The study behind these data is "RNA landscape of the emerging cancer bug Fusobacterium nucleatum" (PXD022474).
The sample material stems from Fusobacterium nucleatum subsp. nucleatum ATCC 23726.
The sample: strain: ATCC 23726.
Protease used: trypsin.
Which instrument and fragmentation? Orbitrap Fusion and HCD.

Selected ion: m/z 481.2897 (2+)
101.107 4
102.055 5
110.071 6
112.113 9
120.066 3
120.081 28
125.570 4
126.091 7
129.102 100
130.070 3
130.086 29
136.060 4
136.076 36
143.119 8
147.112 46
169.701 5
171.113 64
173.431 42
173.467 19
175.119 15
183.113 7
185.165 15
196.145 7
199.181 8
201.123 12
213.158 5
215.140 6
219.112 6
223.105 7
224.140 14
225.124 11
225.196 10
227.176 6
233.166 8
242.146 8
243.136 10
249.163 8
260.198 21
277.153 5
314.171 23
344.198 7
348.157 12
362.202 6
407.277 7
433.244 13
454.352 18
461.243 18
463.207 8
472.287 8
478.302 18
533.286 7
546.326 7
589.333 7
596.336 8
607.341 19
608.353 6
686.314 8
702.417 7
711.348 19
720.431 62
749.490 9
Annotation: y1 +K = 147.112 | y2 +I = 260.198 | y4 +AF = 478.302 | y5 +E = 607.341 | y6 +L = 720.431 | b2 +(ac)-AK = 242.146 | y1-H2O = 129.102 | y1-NH3 = 130.086 | y5-H2O = 589.333 | y6-H2O = 702.417 | b2-H2O = 224.140 | b2-NH3 = 225.124 | p-H2O^2 = 472.287 | internal-LEA = 314.171 | internal-EAF = 348.157 | K immonium = 101.107 | E immonium = 102.055 | F immonium = 120.081
Top hit: (ac)-AKLEAFIK [probable, 95%]
Elemental formula: C46H76N10O12 | Theoretical neutral mass: 960.5644 Da | Share of listed intensity explained: 46% | Bond coverage: 5 of 7 | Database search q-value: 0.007 | Species: Fusobacterium nucleatum